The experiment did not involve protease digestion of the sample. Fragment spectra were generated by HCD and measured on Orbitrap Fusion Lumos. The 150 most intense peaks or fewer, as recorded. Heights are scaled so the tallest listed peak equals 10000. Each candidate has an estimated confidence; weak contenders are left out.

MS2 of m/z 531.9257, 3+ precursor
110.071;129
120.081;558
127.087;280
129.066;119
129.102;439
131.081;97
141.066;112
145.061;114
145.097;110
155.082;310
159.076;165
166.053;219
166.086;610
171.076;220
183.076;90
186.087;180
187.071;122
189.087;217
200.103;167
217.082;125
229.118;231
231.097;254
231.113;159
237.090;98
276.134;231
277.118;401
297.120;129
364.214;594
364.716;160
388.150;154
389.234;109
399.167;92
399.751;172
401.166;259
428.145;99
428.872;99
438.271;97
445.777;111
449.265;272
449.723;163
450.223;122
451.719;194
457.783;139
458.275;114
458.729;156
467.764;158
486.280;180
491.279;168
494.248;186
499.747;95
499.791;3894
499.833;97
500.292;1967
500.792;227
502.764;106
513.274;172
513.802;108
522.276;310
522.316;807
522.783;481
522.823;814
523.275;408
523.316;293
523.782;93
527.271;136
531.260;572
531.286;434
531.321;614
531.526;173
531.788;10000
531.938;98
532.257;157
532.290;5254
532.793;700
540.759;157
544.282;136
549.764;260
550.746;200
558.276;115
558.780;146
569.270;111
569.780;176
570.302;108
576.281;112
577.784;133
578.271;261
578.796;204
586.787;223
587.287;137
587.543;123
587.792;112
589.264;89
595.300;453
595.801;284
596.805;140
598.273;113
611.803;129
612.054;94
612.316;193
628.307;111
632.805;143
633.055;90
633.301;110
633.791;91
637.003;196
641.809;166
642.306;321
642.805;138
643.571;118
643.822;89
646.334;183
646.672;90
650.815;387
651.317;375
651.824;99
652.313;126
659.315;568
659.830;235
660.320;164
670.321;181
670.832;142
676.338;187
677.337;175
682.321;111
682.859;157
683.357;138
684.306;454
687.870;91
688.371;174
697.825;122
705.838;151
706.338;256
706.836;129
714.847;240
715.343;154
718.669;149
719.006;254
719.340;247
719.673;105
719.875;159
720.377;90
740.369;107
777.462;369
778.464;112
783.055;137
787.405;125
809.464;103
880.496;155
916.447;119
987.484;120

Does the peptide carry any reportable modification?
The answer is no.

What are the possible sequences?
AQRSTDKEAQGQQF
How sure: near certain

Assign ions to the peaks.
120.081 [immonium F] | 166.086 [y1] | 183.076 [b2-NH3] | 200.103 [b2] | 276.134 [y2-H2O] | 277.118 [y2-NH3] | 449.723 [b8-H2O^2] | 450.223 [b8-H2O^2 M+1] | 458.729 [b8^2] | 494.248 [b9^2] | 544.282 [b5] | 549.764 [b10-NH3^2] | 558.276 [b10^2] | 558.780 [b10^2 M+1] | 577.784 [b11-H2O^2] | 578.271 [b11-NH3^2] | 586.787 [b11^2] | 587.287 [b11^2 M+1] | 587.792 [b11^2 M+2] | 641.809 [b12-H2O^2] | 642.306 [b12-NH3^2] | 642.805 [b12-NH3^2 M+1] | 650.815 [b12^2] | 651.317 [b12^2 M+1] | 651.824 [b12^2 M+2] | 659.315 [b6] | 660.320 [b6 M+1] | 705.838 [b13-H2O^2] | 706.338 [b13-NH3^2] | 706.836 [b13-NH3^2 M+1] | 714.847 [b13^2] | 715.343 [b13^2 M+1] | 787.405 [b7] | 916.447 [b8] | 987.484 [b9]